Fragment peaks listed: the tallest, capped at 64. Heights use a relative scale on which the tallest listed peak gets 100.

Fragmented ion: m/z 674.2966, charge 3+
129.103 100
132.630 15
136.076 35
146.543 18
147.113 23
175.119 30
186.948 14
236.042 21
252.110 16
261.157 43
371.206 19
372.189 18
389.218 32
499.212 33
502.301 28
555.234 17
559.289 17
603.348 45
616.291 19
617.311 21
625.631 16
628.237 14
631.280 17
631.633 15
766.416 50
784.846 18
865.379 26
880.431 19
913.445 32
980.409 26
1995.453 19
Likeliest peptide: MSM(+15.99)REVDDQM(+15.99)YTIQNK (about even, 40%) or M(+15.99)SMREVDDQM(+15.99)YTIQNK (less likely, 30%) or M(+15.99)SM(+15.99)REVDDQMYTIQNK (less likely, 15%)
The doubt is over which residue is modified.
Observed mass: 2019.868 Da
Explained peaks (best match):
147.113  y1 +K
261.157  y2 +N
389.218  y3 +Q
502.301  y4 +I
603.348  y5 +T
766.416  y6 +Y
913.445  y7 +M(+15.99)
628.237  b10++
129.103  y1-H2O
371.206  y3-H2O
372.189  y3-NH3
136.076  Imm-Y

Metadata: Protein digestion was performed with trypsin. For these measurements the instrument was Q Exactive HF.